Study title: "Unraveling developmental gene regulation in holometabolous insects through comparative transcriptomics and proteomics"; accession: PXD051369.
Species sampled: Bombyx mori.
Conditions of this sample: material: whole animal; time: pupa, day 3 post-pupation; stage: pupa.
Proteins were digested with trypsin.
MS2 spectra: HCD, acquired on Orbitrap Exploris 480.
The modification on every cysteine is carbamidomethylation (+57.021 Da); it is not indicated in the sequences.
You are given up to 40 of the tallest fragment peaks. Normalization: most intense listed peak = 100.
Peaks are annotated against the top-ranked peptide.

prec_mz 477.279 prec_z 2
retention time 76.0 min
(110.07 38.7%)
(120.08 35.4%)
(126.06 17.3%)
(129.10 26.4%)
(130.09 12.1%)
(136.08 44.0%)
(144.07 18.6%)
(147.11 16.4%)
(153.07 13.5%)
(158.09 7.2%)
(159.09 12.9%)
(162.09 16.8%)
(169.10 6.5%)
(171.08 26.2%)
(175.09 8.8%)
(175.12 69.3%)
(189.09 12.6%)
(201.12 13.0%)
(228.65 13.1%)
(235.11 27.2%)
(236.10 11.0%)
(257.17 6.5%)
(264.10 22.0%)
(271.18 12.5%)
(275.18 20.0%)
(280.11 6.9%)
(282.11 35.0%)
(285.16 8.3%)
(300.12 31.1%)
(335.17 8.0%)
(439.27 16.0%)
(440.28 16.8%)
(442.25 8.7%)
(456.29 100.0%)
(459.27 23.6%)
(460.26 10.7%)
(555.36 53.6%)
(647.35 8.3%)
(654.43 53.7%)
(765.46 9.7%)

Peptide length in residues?
Residues: 7.

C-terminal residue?
Arginine (R)

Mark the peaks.
175.12 is y1 | 654.43 is y5 | 171.08 is b1 | 300.12 is b2 | 158.09 is y1-NH3 | 271.18 is y2-NH3 | 765.46 is y6-H2O | 282.11 is b2-H2O

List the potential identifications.
[Acetyl]-QERPLIR
Reliability: strong, 85%

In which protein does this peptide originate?
Resistance to inhibitors of cholinesterase protein 3 N-terminal domain-containing protein (A0A8R2M5W1), residues 161 to 167 (other genes whose proteins hold it: 7).

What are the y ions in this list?
y1 and y5.

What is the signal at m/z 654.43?
m/z 654.43 = y5; the last 5 residues (RPLIR), charge 1+.